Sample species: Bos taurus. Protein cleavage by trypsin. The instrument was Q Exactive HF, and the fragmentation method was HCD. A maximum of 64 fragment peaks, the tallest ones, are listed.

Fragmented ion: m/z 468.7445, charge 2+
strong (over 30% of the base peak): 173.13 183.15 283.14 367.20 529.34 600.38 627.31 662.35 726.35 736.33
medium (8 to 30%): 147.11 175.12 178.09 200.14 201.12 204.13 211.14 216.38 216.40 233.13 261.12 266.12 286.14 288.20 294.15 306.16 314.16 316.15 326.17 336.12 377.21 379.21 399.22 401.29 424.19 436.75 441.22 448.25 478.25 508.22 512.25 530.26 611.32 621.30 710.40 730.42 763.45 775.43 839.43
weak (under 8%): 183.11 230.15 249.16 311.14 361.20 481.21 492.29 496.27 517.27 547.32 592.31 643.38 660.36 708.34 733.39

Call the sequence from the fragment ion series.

Precursor (2+) at m/z 468.7445: neutral mass 935.474 Da.

y series (read from the C-terminus; start 19.018, water plus a proton):
y1 147.11: +128.09 = K
y2 294.15: +147.04 = M(+15.99)
y3 441.22: +147.07 = F
y4 512.25: +71.03 = A
y5 611.32: +99.07 = V
y6 726.35: +115.03 = D
y7 839.43: +113.08 = L/I
Last y ion to whole peptide (MH+): 97.05 = P

Starting from a proton (1.007), the b series reads from the N-terminus:
b2 211.14: +210.13 = a gap (could be L/I + P, in either order)
b3 326.17: +115.03 = D
b5 496.27: +170.10 = a gap (could be A + V, or G + L/I, in either order)
From the final b ion to the whole peptide (MH+ minus water): 422.20 = a gap, left open

Result: PLDVAFM[Oxidation]K, 935.479 Da (calculated). These steps cannot tell L from I.

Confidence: fairly high, 90%
Peaks accounted for:
| m/z | ion |
|---|---|
| 147.11 | y1 |
| 183.15 | a2 |
| 211.14 | b2 |
| 230.15 | y2-CH4SO |
| 286.14 | int DVA |
| 294.15 | y2 |
| 306.16 | y5(2+) |
| 326.17 | b3 |
| 377.21 | y3-CH4SO |
| 424.19 | y3-NH3 |
| 436.75 | p-CH4SO(2+) |
| 441.22 | y3 |
| 448.25 | y4-CH4SO |
| 496.27 | b5 |
| 512.25 | y4 |
| 547.32 | y5-CH4SO |
| 611.32 | y5 |
| 662.35 | y6-CH4SO |
| 708.34 | y6-H2O |
| 726.35 | y6 |
| 775.43 | y7-CH4SO |
| 839.43 | y7 |